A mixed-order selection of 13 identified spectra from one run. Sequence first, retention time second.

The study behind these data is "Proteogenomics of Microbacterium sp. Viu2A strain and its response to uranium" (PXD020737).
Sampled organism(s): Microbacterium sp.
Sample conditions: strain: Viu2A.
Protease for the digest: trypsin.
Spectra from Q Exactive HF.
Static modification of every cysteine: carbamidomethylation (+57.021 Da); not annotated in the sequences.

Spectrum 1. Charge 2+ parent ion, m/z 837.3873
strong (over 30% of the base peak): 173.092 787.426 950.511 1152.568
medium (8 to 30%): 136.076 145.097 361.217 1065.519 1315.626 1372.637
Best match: TAEGYSDYPSLESVR (near certain)
Assigned peaks:
136.076 → immonium Y
145.097 → a2
173.092 → b2
361.217 → y3
787.426 → y7
950.511 → y8
1065.519 → y9
1152.568 → y10
1315.626 → y11
1372.637 → y12
Eluted at 68.0 min

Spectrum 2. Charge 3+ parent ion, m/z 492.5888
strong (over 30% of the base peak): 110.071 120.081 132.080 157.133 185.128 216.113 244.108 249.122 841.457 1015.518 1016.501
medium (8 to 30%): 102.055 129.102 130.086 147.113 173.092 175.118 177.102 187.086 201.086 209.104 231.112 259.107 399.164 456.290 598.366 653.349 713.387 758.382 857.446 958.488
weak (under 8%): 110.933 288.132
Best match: LAEFGTVYRYEK (near certain)
Assigned peaks:
102.055 → immonium E
120.081 → immonium F
129.102 → y1-H2O
130.086 → y1-NH3
147.113 → y1
157.133 → a2
173.092 → internal AE-CO
185.128 → b2
201.086 → internal AE
758.382 → y5
857.446 → y6
958.488 → y7
1015.518 → y8
Eluted at 58.1 min

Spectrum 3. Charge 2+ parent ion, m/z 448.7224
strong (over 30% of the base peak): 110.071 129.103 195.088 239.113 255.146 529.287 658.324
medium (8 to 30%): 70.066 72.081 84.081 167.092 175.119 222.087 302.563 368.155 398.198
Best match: THEWAPR (near certain)
Assigned peaks:
70.066 → immonium P
110.071 → immonium H
175.119 → y1
239.113 → b2
255.146 → y2-NH3
368.155 → b3
398.198 → y6²⁺
529.287 → y4
658.324 → y5
Eluted at 18.5 min

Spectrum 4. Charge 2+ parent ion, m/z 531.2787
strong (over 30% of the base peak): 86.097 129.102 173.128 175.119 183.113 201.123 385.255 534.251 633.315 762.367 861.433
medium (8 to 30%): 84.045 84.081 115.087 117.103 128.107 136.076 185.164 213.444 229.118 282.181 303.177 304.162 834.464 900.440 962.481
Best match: VTVEVTEER (near certain)
Assigned peaks:
84.045 → immonium E-H2O
173.128 → a2
175.119 → y1
183.113 → b2-H2O
201.123 → b2
229.118 → internal VE
282.181 → b3-H2O
304.162 → y2
534.251 → y4
633.315 → y5
762.367 → y6
861.433 → y7
962.481 → y8
Eluted at 32.4 min

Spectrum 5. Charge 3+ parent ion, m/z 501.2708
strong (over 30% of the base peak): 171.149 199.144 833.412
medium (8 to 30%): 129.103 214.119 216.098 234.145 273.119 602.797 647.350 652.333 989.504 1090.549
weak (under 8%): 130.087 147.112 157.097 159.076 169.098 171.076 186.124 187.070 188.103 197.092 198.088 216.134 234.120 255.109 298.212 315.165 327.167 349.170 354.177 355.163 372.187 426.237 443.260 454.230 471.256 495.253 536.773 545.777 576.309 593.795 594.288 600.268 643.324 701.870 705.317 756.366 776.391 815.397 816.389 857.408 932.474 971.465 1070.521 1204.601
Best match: VVVNTGVGEAARDSK (near certain)
Assigned peaks:
129.103 → y1-H2O
130.087 → y1-NH3
147.112 → y1
157.097 → internal GV
159.076 → internal TG
171.149 → a2
186.124 → internal VN-CO
187.070 → internal GE
188.103 → internal NT-CO
198.088 → internal NT-H2O
199.144 → b2
214.119 → internal VN
216.098 → internal NT
216.134 → y2-H2O
234.145 → y2
255.109 → internal NTG-H2O
273.119 → internal NTG
298.212 → b3
315.165 → internal VNT
349.170 → y3
372.187 → internal VNTG
495.253 → y10²⁺
536.773 → y11-H2O²⁺
545.777 → y11²⁺
576.309 → y5
593.795 → y12-H2O²⁺
594.288 → y12-NH3²⁺
602.797 → y12²⁺
643.324 → y13-H2O²⁺
647.350 → y6
652.333 → y13²⁺
701.870 → y14²⁺
776.391 → y7
815.397 → y8-H2O
816.389 → y8-NH3
833.412 → y8
932.474 → y9
989.504 → y10
1090.549 → y11
1204.601 → y12
Eluted at 27.0 min

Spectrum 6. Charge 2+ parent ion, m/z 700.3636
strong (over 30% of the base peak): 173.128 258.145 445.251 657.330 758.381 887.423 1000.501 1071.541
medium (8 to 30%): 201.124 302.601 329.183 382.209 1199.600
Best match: SIGAALETPDAQAR (near certain)
Assigned peaks:
173.128 → a2
201.124 → b2
258.145 → b3
329.183 → b4
382.209 → b5-H2O
445.251 → y4
657.330 → y6
758.381 → y7
887.423 → y8
1000.501 → y9
1071.541 → y10
1199.600 → y12
Eluted at 51.5 min

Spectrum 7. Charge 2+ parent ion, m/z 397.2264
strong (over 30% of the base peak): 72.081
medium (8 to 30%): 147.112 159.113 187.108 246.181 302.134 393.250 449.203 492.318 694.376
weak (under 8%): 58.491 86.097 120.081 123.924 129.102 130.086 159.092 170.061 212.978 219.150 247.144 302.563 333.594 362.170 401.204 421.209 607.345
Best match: VSDVFVK (near certain)
Assigned peaks:
72.081 → immonium V
120.081 → immonium F
129.102 → y1-H2O
130.086 → y1-NH3
147.112 → y1
159.113 → a2
187.108 → b2
219.150 → internal VF-CO
246.181 → y2
247.144 → internal VF
302.134 → b3
362.170 → internal DVF
393.250 → y3
401.204 → b4
449.203 → internal SDVF
492.318 → y4
607.345 → y5
694.376 → y6
Eluted at 38.5 min

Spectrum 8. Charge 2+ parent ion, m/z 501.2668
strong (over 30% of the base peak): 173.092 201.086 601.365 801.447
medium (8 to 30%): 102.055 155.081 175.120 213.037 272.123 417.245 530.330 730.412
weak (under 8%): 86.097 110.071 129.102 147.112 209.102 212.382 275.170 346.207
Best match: AEAEAIAAQK (near certain)
Assigned peaks:
86.097 → immonium L/I
102.055 → immonium E
129.102 → y1-H2O
147.112 → y1
173.092 → a2
201.086 → b2
272.123 → b3
275.170 → y2
346.207 → y3
417.245 → y4
530.330 → y5
601.365 → y6
730.412 → y7
801.447 → y8
Eluted at 17.9 min

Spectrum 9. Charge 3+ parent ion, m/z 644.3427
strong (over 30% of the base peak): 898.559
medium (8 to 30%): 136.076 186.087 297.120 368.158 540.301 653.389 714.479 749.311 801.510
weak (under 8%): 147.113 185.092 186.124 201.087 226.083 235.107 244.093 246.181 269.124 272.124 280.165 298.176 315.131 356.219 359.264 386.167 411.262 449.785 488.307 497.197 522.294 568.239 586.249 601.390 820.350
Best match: ENAAEAYANVPSLLEIVK (near certain)
Assigned peaks:
136.076 → immonium Y
147.113 → y1
185.092 → internal PS
186.087 → internal NA
201.087 → internal AE
226.083 → b2-H2O
235.107 → internal AY
244.093 → b2
246.181 → y2
272.124 → internal AAE
280.165 → internal PSL-H2O
297.120 → b3-H2O
298.176 → internal PSL
315.131 → b3
356.219 → internal LLE
359.264 → y3
368.158 → b4-H2O
386.167 → b4
411.262 → internal PSLL
449.785 → y8²⁺
488.307 → y4
497.197 → b5-H2O
540.301 → internal PSLLE
568.239 → b6-H2O
586.249 → b6
601.390 → y5
653.389 → internal PSLLEI
714.479 → y6
749.311 → b7
801.510 → y7
820.350 → b8
898.559 → y8
Eluted at 115.5 min

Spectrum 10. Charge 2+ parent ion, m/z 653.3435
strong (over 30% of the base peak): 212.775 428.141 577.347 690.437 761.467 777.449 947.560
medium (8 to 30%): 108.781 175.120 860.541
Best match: DDQSVALGVFVR (near certain)
Assigned peaks:
175.120 → y1
428.141 → b4-H2O
577.347 → y5
690.437 → y6
761.467 → y7
860.541 → y8
947.560 → y9
Eluted at 90.8 min

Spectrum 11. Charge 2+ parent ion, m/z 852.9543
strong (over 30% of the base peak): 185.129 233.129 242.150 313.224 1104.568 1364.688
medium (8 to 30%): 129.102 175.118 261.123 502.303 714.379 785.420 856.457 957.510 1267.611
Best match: LAGVPYFTAAPDVLDR (near certain)
Assigned peaks:
175.118 → y1
185.129 → b2
233.129 → internal PY-CO
242.150 → b3
261.123 → internal PY
502.303 → y4
714.379 → y6
785.420 → y7
856.457 → y8
957.510 → y9
1104.568 → y10
1267.611 → y11
1364.688 → y12
Eluted at 105.0 min

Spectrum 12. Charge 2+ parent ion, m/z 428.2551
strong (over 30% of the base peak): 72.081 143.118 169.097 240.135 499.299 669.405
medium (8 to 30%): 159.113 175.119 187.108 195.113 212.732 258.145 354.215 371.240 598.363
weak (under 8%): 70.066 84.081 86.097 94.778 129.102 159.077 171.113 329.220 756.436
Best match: VSAVGAPVR (near certain)
Assigned peaks:
70.066 → immonium P
72.081 → immonium V
143.118 → internal AV-CO
159.077 → internal SA
159.113 → a2
169.097 → b2-H2O
171.113 → internal AV
175.119 → y1
187.108 → b2
240.135 → b3-H2O
258.145 → b3
354.215 → y3-NH3
371.240 → y3
499.299 → y5
598.363 → y6
669.405 → y7
756.436 → y8
Eluted at 24.9 min

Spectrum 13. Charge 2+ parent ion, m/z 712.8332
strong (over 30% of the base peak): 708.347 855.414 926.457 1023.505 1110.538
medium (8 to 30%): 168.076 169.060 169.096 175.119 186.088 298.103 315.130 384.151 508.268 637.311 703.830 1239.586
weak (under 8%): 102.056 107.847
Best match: QGESPAFAEWFR (near certain)
Assigned peaks:
102.056 → immonium E
168.076 → b2-H2O
169.060 → b2-NH3
169.096 → internal PA
175.119 → y1
186.088 → b2
298.103 → b3-NH3
315.130 → b3
384.151 → b4-H2O
508.268 → y3
637.311 → y4
703.830 → prec-H2O²⁺
708.347 → y5
855.414 → y6
926.457 → y7
1023.505 → y8
1110.538 → y9
1239.586 → y10
Eluted at 99.8 min